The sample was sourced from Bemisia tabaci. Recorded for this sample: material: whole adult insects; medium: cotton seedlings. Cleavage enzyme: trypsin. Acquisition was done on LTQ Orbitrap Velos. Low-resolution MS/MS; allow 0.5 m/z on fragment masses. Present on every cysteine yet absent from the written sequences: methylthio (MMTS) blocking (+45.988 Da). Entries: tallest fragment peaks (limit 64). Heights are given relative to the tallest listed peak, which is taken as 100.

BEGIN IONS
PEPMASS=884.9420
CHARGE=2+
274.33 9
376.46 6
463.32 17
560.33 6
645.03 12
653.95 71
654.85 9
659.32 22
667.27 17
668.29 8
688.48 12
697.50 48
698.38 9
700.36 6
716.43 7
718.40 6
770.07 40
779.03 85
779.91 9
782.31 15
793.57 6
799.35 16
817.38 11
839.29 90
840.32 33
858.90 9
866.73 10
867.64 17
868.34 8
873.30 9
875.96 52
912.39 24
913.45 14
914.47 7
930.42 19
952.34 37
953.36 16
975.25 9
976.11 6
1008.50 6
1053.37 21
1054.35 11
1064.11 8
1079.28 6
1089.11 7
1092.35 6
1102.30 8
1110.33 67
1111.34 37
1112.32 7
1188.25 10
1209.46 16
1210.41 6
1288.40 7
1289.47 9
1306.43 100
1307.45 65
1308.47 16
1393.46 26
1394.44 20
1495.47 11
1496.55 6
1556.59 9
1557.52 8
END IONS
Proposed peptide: LVYSPVGTLGDYDDVR
Conf.: very high
Other candidates: none close
Molecular formula: C79H121N19O27
Precursor mass error: +0.9 ppm
Neutral mass: 1767.869 Da
Ion assignments: y12 at 1306.43, y7 at 839.29, y14++ at 779.03, y12++ at 653.95, y10 at 1110.33, y12 isotope at 1307.45, precursor-H2O++ at 875.96, y13++ at 697.50, y8 at 952.34, y10 isotope at 1111.34, y7 isotope at 840.32, y13 at 1393.46, b9-H2O at 912.39, b6 at 659.32, y9 at 1053.37, y13 isotope at 1394.44, b9 at 930.42, y5 at 667.27, b4 at 463.32, y11 at 1209.46, y8 isotope at 953.36, b8-H2O at 799.35, y6 at 782.31, b9-H2O isotope at 913.45, y9 isotope at 1054.35, b8 at 817.38, b14 at 1495.47, y14 at 1556.59, y12-NH3 at 1289.47, y5 isotope at 668.29, y14 isotope at 1557.52, b7 at 716.43, y12-H2O at 1288.40, b14 isotope at 1496.55, y11 isotope at 1210.41, b5 at 560.33, y10-H2O at 1092.35